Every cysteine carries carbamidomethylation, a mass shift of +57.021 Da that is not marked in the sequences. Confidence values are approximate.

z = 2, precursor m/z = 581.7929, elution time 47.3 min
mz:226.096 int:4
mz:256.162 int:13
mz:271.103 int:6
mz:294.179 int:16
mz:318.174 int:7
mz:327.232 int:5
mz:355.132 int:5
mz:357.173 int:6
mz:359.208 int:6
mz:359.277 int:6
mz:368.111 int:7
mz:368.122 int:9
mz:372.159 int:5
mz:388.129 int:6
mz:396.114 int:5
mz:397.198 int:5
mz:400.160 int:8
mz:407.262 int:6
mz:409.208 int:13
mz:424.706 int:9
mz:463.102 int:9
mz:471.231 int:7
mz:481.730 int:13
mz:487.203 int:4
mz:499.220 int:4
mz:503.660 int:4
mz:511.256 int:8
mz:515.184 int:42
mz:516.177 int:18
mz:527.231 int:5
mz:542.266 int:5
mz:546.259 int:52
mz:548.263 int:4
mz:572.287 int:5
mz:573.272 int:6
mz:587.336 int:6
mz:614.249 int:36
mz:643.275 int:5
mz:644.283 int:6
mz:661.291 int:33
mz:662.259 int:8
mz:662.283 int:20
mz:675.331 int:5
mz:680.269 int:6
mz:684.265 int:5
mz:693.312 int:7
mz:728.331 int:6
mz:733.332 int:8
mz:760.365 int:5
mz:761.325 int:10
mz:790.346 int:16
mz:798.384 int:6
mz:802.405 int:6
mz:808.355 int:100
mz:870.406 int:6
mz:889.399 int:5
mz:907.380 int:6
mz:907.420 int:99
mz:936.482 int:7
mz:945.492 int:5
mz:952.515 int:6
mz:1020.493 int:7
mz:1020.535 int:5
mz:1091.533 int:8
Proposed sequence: AAIVFDHDFK
Conf.: confident
Also possible: none
Mods: none
Theoretical neutral mass: 1161.5819 Da
Precursor mass error: -9.1 ppm
Intensity explained: 54%
Bonds covered: 8 of 9
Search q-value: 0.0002
Order taken from the database: F9-K10
Ions assigned:
256.16,b3
294.18,y2
400.16,int. FDH
409.21,y3
515.18,int. FDHD
546.26,y4
573.27,precursor-NH3++
643.28,y5-H2O
661.29,y5
790.35,y6-H2O
808.36,y6
889.40,y7-H2O
907.42,y7
1020.54,y8
1091.53,y9

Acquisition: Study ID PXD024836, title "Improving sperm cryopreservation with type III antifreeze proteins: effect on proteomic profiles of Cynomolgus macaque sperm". Experimental condition: organism: Macaca fascicularis; material: sperm. Digestion protease: trypsin. Instrument of acquisition: timsTOF Pro.